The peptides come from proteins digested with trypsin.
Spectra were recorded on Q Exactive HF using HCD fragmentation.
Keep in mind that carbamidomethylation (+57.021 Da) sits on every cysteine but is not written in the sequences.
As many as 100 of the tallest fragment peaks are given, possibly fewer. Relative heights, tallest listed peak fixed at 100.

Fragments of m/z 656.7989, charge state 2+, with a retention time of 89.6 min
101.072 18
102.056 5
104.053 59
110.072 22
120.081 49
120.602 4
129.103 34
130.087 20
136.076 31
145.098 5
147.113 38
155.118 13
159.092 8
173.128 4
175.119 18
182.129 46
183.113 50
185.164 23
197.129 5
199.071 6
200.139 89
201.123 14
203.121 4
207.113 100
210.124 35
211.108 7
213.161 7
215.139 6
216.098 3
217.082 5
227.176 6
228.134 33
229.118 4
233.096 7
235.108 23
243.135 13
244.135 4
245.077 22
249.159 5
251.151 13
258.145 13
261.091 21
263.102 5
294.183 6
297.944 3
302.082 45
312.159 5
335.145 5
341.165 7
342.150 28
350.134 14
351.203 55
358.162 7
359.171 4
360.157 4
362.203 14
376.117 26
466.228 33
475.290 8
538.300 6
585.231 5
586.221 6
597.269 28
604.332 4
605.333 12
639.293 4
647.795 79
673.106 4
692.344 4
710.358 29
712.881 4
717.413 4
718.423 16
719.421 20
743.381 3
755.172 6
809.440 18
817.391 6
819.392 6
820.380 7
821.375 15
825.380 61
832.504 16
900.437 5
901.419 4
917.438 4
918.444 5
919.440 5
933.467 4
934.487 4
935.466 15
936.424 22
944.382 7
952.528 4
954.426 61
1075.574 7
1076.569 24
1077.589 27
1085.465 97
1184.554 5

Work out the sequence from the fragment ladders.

The 2+ precursor ion, m/z 656.7989, has neutral mass 1311.583 Da.

y ladder, read from the C-terminal end, beginning with water plus a proton (19.018):
y1 147.113: +128.095 = K
y2 294.183: +147.070 = F
y3 351.203: +57.020 = G
y4 466.228: +115.025 = D
y5 597.269: +131.041 = M
y6 710.358: +113.089 = L/I
y7 825.380: +115.022 = D
y8 954.426: +129.046 = E
y9 1085.465: +131.039 = M
Whole peptide (MH+) minus the last y ion: 227.13 = a gap that could be A + R, or L/I + N, or Q + V

In the b series, reading runs from the N-terminus and begins at a proton (1.007):
b2 228.134: +227.127 = a gap that could be A + R, or L/I + N, or Q + V
b3 359.171: +131.037 = M

So far the sequence reads (227.127 Da)MEDLMDGFK, with masses in place of the unread parts. L is written for L/I.

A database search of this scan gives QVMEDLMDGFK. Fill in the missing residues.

Gap 227.127 -> QV (227.127)
The whole peptide comes to 1311.584 Da, against 1311.583 measured.

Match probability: 99%
Identified fragments:
* 147.113 = y1 +K
* 294.183 = y2 +F
* 351.203 = y3 +G
* 466.228 = y4 +D
* 597.269 = y5 +M
* 710.358 = y6 +L
* 825.380 = y7 +D
* 954.426 = y8 +E
* 1085.465 = y9 +M
* 228.134 = b2 +QV
* 359.171 = b3 +M
* 129.103 = y1-H2O
* 130.087 = y1-NH3
* 692.344 = y6-H2O
* 936.424 = y8-H2O
* 210.124 = b2-H2O
* 211.108 = b2-NH3
* 341.165 = b3-H2O
* 342.150 = b3-NH3
* 585.231 = b5-H2O
* 586.221 = b5-NH3
* 944.382 = b8-H2O
* 101.072 = a1
* 200.139 = a2
* 647.795 = prec-H2O++
* 201.123 = internal-DL-CO
* 217.082 = internal-ED-CO
* 229.118 = internal-DL
* 233.096 = internal-ME-CO
* 245.077 = internal-ED
* 261.091 = internal-ME
* 358.162 = internal-EDL
* 360.157 = internal-VME
* 376.117 = internal-MED
* 102.056 = imm. E
* 104.053 = imm. M
* 120.081 = imm. F